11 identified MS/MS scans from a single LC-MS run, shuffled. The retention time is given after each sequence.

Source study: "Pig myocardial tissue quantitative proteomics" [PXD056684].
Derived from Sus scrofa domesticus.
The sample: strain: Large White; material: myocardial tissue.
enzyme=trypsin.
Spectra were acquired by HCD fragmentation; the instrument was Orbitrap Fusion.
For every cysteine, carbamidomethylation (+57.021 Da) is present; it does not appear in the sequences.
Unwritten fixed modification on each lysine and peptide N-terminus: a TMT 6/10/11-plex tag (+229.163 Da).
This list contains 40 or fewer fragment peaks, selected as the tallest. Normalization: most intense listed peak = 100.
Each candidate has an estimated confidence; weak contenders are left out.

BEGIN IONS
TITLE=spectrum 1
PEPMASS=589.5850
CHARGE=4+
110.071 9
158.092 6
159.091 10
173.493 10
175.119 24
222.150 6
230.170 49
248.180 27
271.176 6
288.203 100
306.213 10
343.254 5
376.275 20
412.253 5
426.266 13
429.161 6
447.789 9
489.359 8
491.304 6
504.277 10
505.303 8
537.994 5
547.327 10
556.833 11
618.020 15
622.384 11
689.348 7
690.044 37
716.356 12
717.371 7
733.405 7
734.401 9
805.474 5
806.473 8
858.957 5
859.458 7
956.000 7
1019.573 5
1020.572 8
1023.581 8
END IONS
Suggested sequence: GRPVPSVSWSKPDTDLR
Confidence in the match: 99%
Fragment matches:
288.203	y2
230.170	tag ion
690.044	b15³⁺
175.119	y1
618.020	b13³⁺
426.266	b2-NH3
716.356	y6
622.384	b4-NH3
504.277	y4
547.327	b11³⁺
159.091	imm W
806.473	b6-NH3
505.303	b8²⁺
859.458	y13²⁺ iso1
271.176	y2-NH3
429.161	int PDTD
158.092	y1-NH3
222.150	b2²⁺
858.957	y13²⁺
412.253	b6²⁺
Recorded at 71.6 min

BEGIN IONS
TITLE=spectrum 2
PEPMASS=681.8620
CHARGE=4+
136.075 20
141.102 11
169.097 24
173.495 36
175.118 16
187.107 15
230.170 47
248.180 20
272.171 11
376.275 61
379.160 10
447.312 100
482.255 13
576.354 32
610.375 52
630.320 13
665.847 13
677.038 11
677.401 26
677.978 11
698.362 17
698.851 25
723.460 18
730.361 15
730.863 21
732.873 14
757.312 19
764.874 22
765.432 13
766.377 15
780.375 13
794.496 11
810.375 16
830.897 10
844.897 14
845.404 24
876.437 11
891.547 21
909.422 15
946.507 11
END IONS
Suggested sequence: KHNNCM(+15.99)AECLTPAIYAK
Confidence in the match: 99%
Fragment matches:
447.312	y2
376.275	y1
610.375	y3
230.170	tag ion
730.863	b8²⁺ iso1
891.547	y6
136.075	imm Y
723.460	y4
810.375	b9²⁺
730.361	b8²⁺
665.847	b7²⁺
630.320	b6²⁺
794.496	y5
Recorded at 57.4 min

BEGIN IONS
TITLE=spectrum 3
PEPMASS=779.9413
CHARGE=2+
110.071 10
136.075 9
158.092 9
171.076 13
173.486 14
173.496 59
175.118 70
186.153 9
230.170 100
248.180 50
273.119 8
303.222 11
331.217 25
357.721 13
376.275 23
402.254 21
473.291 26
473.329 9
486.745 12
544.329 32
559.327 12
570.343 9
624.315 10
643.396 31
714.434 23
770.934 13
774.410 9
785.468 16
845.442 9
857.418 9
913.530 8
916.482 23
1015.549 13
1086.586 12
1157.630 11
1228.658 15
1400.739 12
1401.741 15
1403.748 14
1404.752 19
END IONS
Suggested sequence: TAAAVAAQSGVLDR
Confidence in the match: 99%
Fragment matches:
230.170	tag ion
175.118	y1
544.329	b4
643.396	b5
473.291	b3
331.217	b1
714.434	b6
916.482	y9
402.254	b2
785.468	b7
1228.658	y13
770.934	precursor-H2O²⁺
1015.549	y10
1086.586	y11
303.222	a1
1157.630	y12
158.092	y1-NH3
845.442	y8
774.410	y7
273.119	y2-NH3
913.530	b8
Recorded at 64.4 min

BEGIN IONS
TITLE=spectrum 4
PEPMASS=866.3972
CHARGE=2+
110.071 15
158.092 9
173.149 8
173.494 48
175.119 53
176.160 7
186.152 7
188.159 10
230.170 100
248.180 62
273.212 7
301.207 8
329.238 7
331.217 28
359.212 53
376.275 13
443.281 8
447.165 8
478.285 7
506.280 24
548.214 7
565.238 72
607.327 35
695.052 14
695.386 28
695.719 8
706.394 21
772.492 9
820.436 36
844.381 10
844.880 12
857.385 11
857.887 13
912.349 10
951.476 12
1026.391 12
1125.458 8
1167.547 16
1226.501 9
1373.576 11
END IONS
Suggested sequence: EFTVNMTDTCER
Confidence in the match: 99%
Fragment matches:
230.170	tag ion
565.238	y4
359.212	b1
175.119	y1
820.436	b5
607.327	b3
331.217	a1
506.280	b2
706.394	b4
1167.547	b8
857.887	precursor-NH3²⁺
1026.391	y8
951.476	b6
1373.576	y11
857.385	precursor-H2O²⁺
912.349	y7
158.092	y1-NH3
1226.501	y10
447.165	y3-NH3
1125.458	y9
478.285	a2
548.214	y4-NH3
Recorded at 80.4 min

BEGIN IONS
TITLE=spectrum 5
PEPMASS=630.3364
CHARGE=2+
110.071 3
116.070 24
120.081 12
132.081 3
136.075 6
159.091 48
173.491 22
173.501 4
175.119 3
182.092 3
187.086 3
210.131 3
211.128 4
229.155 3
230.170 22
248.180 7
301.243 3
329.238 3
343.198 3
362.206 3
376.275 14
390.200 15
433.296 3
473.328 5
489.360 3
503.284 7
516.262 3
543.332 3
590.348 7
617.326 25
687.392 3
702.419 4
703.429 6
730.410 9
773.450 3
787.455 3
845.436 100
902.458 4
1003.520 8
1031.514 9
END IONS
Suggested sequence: CLNIDWIP
Confidence in the match: 99%
Fragment matches:
845.436	b5
159.091	imm W
617.326	b3
116.070	y1
230.170	tag ion
390.200	b1
1031.514	b6
730.410	b4
1003.520	a6
503.284	b2
702.419	a4
362.206	a1
229.155	y2
Recorded at 246.7 min

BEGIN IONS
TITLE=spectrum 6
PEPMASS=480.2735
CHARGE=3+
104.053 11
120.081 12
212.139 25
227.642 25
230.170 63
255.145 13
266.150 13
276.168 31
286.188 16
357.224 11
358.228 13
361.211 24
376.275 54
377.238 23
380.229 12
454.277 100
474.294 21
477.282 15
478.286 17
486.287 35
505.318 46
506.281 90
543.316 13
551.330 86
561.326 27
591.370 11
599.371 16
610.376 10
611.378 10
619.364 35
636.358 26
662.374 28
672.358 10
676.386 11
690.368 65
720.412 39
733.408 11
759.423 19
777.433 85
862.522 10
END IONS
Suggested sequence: MLSEIMEK
Confidence in the match: 99%
Fragment matches:
690.368	b4
230.170	tag ion
376.275	y1
505.318	y2
662.374	a4
561.326	b3
636.358	y3
361.211	b1
474.294	b2
543.316	b3-H2O
104.053	imm M
672.358	b4-H2O
Recorded at 140.7 min

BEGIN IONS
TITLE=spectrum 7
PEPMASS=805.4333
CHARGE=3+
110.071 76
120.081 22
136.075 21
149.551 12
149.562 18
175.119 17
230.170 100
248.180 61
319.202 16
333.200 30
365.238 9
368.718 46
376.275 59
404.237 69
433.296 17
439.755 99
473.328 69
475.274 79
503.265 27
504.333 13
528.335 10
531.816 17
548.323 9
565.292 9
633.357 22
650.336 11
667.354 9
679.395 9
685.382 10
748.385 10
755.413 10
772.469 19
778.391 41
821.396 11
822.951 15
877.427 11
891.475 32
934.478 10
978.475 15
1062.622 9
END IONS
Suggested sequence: VQAHAAAALINFTEDCPK
Confidence in the match: 99%
Fragment matches:
230.170	tag ion
439.755	b7²⁺
475.274	b8²⁺
110.071	imm H
404.237	b6²⁺
473.328	y2
376.275	y1
368.718	b5²⁺
891.475	b15²⁺
333.200	b4²⁺
120.081	imm F
633.357	y3
531.816	b9²⁺
978.475	y6
877.427	y5
528.335	b3
748.385	y4
1062.622	b9
Recorded at 125.6 min

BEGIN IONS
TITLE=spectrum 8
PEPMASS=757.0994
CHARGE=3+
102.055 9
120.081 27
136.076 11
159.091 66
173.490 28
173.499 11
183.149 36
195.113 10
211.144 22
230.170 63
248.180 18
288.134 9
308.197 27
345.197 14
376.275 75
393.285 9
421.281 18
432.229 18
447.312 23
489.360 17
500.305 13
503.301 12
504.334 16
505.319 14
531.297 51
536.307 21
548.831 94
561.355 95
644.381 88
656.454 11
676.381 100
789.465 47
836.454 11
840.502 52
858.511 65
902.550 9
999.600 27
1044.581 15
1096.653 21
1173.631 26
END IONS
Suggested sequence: DSVLLTWEPPIIDGGAK
Confidence in the match: 99%
Fragment matches:
676.381	y5
561.355	y4
548.831	y9²⁺
644.381	b4
376.275	y1
159.091	imm W
858.511	b6
230.170	tag ion
840.502	b6-H2O
531.297	b3
789.465	y6
183.149	int PI-CO
308.197	int PPI
999.600	y8
1173.631	b8
447.312	y2
211.144	int PI
536.307	int PPIID
1096.653	y9
432.229	b2
421.281	int PPII
504.334	y3
345.197	b1
500.305	y8²⁺
503.301	a3
195.113	int PP
102.055	imm E
288.134	int TW
902.550	y7
Recorded at 240.7 min

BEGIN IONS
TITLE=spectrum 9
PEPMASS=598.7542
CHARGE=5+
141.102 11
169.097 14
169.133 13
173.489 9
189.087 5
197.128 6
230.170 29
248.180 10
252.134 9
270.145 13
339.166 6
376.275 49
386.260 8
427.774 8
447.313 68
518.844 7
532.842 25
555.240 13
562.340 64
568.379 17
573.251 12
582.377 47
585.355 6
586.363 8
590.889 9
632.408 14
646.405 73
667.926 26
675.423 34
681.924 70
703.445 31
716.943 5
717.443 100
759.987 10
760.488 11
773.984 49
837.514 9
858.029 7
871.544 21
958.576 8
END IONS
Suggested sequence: GVAGALRPLVQAALPATSESPVLDAK
Confidence in the match: 99%
Fragment matches:
717.443	b13²⁺
646.405	b11²⁺
681.924	b12²⁺
447.313	y2
562.340	y3
376.275	y1
773.984	b14²⁺
582.377	b10²⁺
675.423	y4
230.170	tag ion
532.842	b9²⁺
871.544	y6
169.097	int PA
169.133	int PV-CO
270.145	int PAT
573.251	int PATSES
141.102	int PA-CO
252.134	int PAT-H2O
837.514	b7-NH3
427.774	b7²⁺
386.260	b2
958.576	y7
858.029	b16²⁺
197.128	int PV
585.355	b5
189.087	int TS
Recorded at 203.6 min

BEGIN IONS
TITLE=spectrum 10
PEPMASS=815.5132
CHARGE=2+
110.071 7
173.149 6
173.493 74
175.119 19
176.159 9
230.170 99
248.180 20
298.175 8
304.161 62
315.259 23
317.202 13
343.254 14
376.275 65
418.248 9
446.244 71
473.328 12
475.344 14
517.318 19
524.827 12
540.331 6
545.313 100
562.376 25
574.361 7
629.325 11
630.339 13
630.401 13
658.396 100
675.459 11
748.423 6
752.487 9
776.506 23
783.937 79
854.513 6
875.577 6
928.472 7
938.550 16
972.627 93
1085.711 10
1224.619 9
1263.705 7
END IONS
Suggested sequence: SEVIPVTISVK
Confidence in the match: 99%
Fragment matches:
545.313	b3
658.396	b4
230.170	tag ion
972.627	y7
446.244	b2
376.275	y1
562.376	y3
776.506	y5
517.318	a3
475.344	y2
317.202	b1
630.401	a4
675.459	y4
1085.711	y8
418.248	a2
298.175	int PVT
854.513	b6
875.577	y6
Recorded at 143.2 min

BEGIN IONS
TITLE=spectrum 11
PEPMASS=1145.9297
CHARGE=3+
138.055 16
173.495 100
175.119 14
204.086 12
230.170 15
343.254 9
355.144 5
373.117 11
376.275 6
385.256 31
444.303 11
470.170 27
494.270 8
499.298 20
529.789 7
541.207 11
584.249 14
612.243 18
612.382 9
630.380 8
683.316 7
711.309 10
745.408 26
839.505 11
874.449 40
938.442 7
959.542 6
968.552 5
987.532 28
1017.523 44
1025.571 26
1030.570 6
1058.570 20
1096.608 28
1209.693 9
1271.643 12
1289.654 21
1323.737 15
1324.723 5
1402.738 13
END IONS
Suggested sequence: ITWDELASSGLPPCDAAVNLAGENILNPLR
Confidence in the match: 99%
Fragment matches:
1017.523	y19²⁺
874.449	b5
385.256	y3
987.532	b6
1096.608	y10
470.170	int PPCD
1025.571	y9
745.408	b4
1289.654	b10
499.298	y4
1058.570	b7
612.243	int PPCDAA
1323.737	y12
230.170	tag ion
175.119	y1
1402.738	b11
1271.643	b10-H2O
839.505	y7
373.117	int PCD
541.207	int PPCDA
444.303	b2
612.382	y5
1209.693	y11
343.254	b1
630.380	b3
959.542	a6
1030.570	a7
968.552	y8
355.144	int PPC
Recorded at 307.1 min